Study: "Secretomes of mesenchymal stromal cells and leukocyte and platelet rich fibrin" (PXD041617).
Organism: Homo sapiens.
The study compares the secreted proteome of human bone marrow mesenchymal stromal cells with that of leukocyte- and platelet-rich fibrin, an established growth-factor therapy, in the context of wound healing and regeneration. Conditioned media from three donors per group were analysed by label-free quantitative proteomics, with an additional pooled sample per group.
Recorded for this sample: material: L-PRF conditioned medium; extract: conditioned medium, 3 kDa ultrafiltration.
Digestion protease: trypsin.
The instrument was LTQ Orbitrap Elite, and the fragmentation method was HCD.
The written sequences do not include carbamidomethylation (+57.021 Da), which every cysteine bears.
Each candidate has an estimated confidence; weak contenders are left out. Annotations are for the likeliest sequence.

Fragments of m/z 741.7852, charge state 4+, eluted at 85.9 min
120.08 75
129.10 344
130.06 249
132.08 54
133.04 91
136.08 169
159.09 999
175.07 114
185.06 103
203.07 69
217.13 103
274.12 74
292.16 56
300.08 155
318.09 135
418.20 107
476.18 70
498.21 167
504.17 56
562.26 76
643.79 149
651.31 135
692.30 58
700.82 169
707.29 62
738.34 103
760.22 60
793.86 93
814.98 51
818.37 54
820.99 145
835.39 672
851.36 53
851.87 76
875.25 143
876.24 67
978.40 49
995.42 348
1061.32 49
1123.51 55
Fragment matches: 651.31 -> y5, 738.34 -> y6 +S, 835.39 -> y7 +P, 418.20 -> y7 2+, 995.42 -> y8 +C, 498.21 -> y8 2+, 1123.51 -> y9 +K, 562.26 -> y9 2+, 643.79 -> y10 2+ +Y, 700.82 -> y11 2+ +N, 793.86 -> y12 2+ +W, 851.36 -> y13 2+ +D, 820.99 -> y19 3+, 203.07 -> b2 +DS, 318.09 -> b3 +D, 504.17 -> b4 +W, 129.10 -> y1-H2O, 818.37 -> y7-NH3, 978.40 -> y8-NH3, 692.30 -> y11-NH3 2+, 185.06 -> b2-H2O, 300.08 -> b3-H2O, 175.07 -> a2, 476.18 -> a4, 292.16 -> internal-YK, 760.22 -> internal-PFCSD(+23.96)E, 120.08 -> Imm-F, 133.04 -> Imm-C(cam), 136.08 -> Imm-Y, 159.09 -> Imm-W
ID: DSDWPFCSDEDWNYKCPSGCRMK + an aluminium ion in place of three protons (+23.958 Da) (site open) (prob. 90%)
Protein match: Fibrinogen alpha chain (FGA, P02671) | Residues: 49-71 | Organism: Homo sapiens